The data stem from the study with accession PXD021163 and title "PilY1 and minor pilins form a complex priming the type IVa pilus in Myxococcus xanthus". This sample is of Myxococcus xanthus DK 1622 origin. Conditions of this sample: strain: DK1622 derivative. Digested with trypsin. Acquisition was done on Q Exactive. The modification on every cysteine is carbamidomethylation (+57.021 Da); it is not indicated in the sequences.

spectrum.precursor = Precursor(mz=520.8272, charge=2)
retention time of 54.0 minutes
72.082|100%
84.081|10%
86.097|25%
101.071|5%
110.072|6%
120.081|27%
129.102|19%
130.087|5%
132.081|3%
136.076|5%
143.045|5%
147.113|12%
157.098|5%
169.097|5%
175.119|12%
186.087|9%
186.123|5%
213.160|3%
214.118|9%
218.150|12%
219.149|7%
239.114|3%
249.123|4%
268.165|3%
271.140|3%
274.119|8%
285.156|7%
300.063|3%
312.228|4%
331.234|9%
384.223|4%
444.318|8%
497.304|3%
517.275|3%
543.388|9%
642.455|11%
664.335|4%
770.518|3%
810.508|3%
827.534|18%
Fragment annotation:
147.113	y1
218.150	y2
331.234	y3
444.318	y4
543.388	y5
642.455	y6
770.518	y7
827.534	y8
214.118	b3
271.140	b4
129.102	y1-H2O
130.087	y1-NH3
810.508	y8-NH3
186.123	a3
157.098	internal GV
186.087	internal GQ
213.160	internal VL
285.156	internal VGQ
312.228	internal VVL
384.223	internal VGQV
72.082	V immonium
84.081	K-NH3 immonium
86.097	L/I immonium
101.071	Q immonium
Likeliest peptide: GGVGQVVLLAK (confidence 99%)
Modified residues: none
Protein match: Conserved domain protein (MXAN_5334, Q1D1I9)
Protein positions: 70-80
Organism: Myxococcus xanthus